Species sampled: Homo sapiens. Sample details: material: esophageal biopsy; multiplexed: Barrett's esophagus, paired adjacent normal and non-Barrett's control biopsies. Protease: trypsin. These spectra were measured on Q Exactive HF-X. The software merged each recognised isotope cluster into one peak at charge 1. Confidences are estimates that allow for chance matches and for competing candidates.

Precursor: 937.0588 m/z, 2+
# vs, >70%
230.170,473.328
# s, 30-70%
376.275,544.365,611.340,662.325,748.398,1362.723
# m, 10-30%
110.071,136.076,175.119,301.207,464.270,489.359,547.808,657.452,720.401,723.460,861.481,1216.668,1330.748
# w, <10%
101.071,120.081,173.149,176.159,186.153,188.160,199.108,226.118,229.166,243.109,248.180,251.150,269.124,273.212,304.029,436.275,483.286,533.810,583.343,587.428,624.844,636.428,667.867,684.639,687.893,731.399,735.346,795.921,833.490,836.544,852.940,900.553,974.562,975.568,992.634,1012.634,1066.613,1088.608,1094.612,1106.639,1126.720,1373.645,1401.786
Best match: [TMT6plex]-AYFHLLNQIAPK[TMT6plex] (99%)
PTMs: a TMT 6/10/11-plex tag on the N-terminus and a TMT 6/10/11-plex tag on K12
Calculated mass: 1872.1027 Da
Intensity explained: 66%
Bond coverage: 11 of 11
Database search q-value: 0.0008
Observed mass: 1872.103 Da
Residues the ladder does not order: none
Labelled peaks:
473.328	y2
230.170	whole tag
748.398	b4
376.275	y1
544.365	y3
611.340	b3
464.270	b2
861.481	b5
110.071	immonium H
720.401	a4
301.207	b1
1216.668	b8
136.076	immonium Y
657.452	y4
1088.608	b7
833.490	a5
1012.634	y7
120.081	immonium F
583.343	a3
273.212	a1
251.150	int(HL)
101.071	immonium Q
436.275	a2
243.109	int(NQ)
975.568	b6 iso1
974.562	b6